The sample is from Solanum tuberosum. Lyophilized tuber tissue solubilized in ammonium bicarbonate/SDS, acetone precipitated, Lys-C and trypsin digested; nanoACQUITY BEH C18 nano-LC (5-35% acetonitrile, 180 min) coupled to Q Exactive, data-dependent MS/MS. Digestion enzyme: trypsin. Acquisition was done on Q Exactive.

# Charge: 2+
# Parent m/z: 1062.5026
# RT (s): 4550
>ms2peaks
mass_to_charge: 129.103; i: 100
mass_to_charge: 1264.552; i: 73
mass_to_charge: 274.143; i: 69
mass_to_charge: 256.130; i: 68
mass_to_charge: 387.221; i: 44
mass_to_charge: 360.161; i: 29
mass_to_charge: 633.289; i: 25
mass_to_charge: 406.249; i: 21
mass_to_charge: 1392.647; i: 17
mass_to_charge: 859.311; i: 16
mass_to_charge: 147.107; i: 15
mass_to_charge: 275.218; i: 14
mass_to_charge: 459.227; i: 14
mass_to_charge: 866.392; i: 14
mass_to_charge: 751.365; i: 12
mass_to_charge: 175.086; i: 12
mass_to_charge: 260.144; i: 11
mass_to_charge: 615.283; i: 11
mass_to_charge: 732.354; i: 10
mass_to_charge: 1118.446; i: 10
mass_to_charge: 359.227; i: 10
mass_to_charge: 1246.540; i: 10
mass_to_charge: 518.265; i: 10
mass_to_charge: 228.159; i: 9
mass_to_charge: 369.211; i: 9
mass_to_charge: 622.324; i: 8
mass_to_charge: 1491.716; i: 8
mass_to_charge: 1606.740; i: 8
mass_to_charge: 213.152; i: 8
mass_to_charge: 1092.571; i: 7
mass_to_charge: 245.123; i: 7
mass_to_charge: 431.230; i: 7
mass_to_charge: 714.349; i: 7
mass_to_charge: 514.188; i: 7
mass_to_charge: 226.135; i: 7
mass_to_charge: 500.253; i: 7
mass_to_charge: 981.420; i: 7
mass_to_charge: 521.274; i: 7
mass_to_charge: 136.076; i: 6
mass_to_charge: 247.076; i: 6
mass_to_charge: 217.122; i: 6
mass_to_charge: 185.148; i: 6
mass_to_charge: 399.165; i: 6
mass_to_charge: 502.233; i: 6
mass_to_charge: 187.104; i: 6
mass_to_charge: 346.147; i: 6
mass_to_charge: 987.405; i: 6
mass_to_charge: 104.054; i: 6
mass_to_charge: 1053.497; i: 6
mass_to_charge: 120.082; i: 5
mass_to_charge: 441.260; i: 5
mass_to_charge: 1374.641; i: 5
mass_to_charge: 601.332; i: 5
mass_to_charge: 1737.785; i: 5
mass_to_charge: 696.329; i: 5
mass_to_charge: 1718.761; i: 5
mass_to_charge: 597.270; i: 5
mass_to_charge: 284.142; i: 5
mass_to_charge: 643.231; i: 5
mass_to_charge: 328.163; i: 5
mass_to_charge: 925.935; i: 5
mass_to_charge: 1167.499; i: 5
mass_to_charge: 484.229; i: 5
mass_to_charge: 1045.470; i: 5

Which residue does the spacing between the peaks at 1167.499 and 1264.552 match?
The gap comes to 97.053. The residue that fits is proline (P), residue mass 97.053.

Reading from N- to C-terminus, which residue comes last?
K = lysine.

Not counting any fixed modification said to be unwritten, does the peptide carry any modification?
No.

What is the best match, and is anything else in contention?
SSVLMDVKPWDDETDMKK
How sure: almost certain

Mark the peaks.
{"imm. M": 104.054, "y1-H2O": 129.103, "internal MD": 247.076, "b3-H2O": 256.130, "internal MK": 260.144, "b3": 274.143, "a4": 359.227, "internal LMD": 360.161, "b4-H2O": 369.211, "b4": 387.221, "internal PWD": 399.165, "y3": 406.249, "internal SVLM": 431.230, "internal VLMD": 459.227, "b5-H2O": 500.253, "b5": 518.265, "y4": 521.274, "b6-H2O": 615.283, "y5": 622.324, "b6": 633.289, "b7-H2O": 714.349, "b7": 732.354, "y6": 751.365, "y7": 866.392, "y15^2": 925.935, "y8": 981.420, "precursor-H2O^2": 1053.497, "y9": 1167.499, "y10-H2O": 1246.540, "y10": 1264.552, "y11-H2O": 1374.641, "y11": 1392.647, "y12": 1491.716, "y13": 1606.740, "b15": 1718.761, "y14": 1737.785}

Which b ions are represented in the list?
b3, b4, b5, b6, b7 and b15.

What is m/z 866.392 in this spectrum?
mz=866.392; ion=y7; description=the last 7 residues (DETDMKK), charge 1+

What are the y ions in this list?
y3, y4, y5, y6, y7, y8, y9, y10, y11, y12, y13, y14 and y15.

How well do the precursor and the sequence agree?
Error -0.4 ppm vs. calculated m/z 1062.5030.